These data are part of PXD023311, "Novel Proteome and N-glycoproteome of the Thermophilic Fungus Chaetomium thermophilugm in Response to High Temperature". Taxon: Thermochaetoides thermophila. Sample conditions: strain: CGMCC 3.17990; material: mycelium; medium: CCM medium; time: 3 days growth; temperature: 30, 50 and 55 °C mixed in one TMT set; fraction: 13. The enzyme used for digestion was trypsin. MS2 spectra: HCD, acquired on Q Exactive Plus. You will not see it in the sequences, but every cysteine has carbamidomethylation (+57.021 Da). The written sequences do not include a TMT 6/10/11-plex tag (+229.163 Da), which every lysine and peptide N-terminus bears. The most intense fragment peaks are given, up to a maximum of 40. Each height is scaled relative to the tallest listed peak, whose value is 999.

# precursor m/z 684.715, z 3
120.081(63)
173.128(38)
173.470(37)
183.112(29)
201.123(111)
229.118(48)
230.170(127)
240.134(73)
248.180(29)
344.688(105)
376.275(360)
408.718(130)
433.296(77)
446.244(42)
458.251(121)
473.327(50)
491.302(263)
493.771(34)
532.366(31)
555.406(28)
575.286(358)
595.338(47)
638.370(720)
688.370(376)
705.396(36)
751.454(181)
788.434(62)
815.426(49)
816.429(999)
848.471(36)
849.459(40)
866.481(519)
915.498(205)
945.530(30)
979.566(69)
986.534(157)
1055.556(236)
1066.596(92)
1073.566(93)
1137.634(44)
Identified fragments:
376.275,y1+
491.302,y2+
638.370,y3+
751.454,y4+
866.481,y5+
979.566,y6+
1066.596,y7+
1137.634,y8+
446.244,b2+
575.286,b3+
688.370,b4+
816.429,b5+
915.498,b6+
986.534,b7+
1073.566,b8+
848.471,y5-H2O+
849.459,y5-NH3+
1055.556,b8-H2O+
788.434,a5+
173.128,internal SL-CO
183.112,internal SL-H2O
201.123,internal SL
229.118,internal LN[Deamidated]
120.081,immonium F
230.170,tag ion
Rank 1: TDELQVASLN[Deamidated]LFDK
Confidence: 0.99
Modified residues: deamidation on N10
Elemental formula: C86[13C]8H152N18[15N]2O30
Calculated mass: 2051.1192 Da
Bond coverage: 12 of 13
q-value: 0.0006
Source protein: Iron-sulfur cluster biogenesis chaperone, mitochondrial (CTHT_0033740, G0S5V3)
Neutral mass: 2051.123 Da
Order not fixed by the main ion series: T1-D2